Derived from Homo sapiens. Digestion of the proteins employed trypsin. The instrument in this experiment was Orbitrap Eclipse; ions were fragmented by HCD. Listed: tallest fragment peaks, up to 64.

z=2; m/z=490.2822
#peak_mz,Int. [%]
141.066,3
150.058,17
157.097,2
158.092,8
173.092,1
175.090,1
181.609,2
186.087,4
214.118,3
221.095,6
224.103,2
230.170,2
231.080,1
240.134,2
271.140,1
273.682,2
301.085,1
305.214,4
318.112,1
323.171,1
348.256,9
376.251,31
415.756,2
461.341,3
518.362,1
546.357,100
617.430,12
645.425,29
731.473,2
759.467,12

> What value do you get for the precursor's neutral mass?
The expression (m/z − 1.00728) × 2 evaluates to 978.550 Da.

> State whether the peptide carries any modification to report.
Yes. To be listed: a TMTpro tag on the N-terminus.

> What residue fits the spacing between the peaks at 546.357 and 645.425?
Observed difference: 99.068. Matching residue: valine (V). Residue mass: 99.068.

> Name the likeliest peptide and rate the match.
1) (tmtpro)-ALGVNAM - 98%

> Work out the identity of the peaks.
y1 at 150.058, internal-GV at 157.097, internal-NA-CO at 158.092, internal-NA at 186.087, internal-VN at 214.118, y2 at 221.095, internal-GVN at 271.140, intact tag at 305.214, y3-NH3 at 318.112, a1 at 348.256, b1 at 376.251, a2 at 461.341, a3 at 518.362, b3 at 546.357, a4 at 617.430, b4 at 645.425, a5 at 731.473, b5 at 759.467